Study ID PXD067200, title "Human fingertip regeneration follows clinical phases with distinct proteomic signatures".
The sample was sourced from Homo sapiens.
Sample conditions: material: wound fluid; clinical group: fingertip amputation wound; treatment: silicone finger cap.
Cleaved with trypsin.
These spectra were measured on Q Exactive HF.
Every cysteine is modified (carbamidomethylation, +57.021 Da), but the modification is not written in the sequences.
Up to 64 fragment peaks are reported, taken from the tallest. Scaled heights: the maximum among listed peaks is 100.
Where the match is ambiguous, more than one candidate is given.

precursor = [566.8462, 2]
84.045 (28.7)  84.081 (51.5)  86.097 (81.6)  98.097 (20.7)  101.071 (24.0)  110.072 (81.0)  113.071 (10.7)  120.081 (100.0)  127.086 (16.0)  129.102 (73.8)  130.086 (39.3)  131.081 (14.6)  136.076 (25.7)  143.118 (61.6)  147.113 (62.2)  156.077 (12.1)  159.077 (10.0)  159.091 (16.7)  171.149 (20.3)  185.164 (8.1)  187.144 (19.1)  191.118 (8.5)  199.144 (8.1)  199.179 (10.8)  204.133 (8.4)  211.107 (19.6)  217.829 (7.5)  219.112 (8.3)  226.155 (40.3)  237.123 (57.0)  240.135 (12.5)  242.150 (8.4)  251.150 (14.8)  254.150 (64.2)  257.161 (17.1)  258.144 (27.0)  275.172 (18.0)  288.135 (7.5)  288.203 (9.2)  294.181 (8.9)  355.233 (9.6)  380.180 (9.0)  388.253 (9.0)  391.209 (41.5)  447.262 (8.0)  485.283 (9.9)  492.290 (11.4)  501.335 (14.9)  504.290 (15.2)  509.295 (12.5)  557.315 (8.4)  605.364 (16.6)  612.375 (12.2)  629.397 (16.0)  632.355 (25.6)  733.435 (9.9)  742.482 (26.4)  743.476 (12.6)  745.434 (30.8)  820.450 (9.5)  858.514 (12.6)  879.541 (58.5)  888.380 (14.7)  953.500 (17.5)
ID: RFLSQLIQK - 0.80 / RFSLQLIQK - 0.20
The order of two neighbouring residues is in doubt.
Peaks accounted for, taking the likeliest candidate: F immonium (120.081) | L/I immonium (86.097) | y1-18 (129.102) | y1 (147.113) | K-17 immonium (84.081) | y1-17 (130.086) | b6 (745.434) | Q-17 immonium (84.045) | y2-17 (258.144) | b5 (632.355) | Q immonium (101.071) | y2 (275.172) | y2-18 (257.161) | y5 (629.397) | b4 (504.290) | y4 (501.335) | b7 (858.514) | y5-17 (612.375) | b8-17^2 (485.283) | int(QLI) (355.233) | y3 (388.253)